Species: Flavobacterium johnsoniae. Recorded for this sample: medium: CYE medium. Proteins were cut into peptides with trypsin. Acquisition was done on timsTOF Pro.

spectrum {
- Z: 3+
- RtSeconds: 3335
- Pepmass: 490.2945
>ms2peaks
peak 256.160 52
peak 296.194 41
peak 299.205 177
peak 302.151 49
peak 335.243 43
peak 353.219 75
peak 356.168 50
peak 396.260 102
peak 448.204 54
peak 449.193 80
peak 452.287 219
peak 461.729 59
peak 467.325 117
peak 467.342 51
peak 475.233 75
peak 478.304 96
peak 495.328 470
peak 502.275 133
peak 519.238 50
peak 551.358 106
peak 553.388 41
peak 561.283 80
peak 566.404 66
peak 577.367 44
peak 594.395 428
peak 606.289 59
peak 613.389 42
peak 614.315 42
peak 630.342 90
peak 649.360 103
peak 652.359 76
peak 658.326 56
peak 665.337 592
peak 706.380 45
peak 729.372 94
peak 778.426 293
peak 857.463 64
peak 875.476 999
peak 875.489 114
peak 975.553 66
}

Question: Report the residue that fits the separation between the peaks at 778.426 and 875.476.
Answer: A residue mass of 97.053, that of proline (P), matches the observed gap of 97.050.

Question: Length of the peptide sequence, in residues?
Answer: It contains 13 residues.

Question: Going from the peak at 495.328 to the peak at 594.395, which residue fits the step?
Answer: Spacing 99.067 -> valine (V), residue mass 99.068.

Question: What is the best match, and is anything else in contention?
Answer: AKVPVVPIYFHAK - confident

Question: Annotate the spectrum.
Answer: y4 502.275, y5 665.337, y6 778.426, y7 875.476, b3 299.205, b4 396.260, b5 495.328, b6 594.395, b5-NH3 478.304, b6-NH3 577.367, a6 566.404, internal VPV 296.194, internal FHA 356.168, internal IYFH 561.283, internal PIYFHA 729.372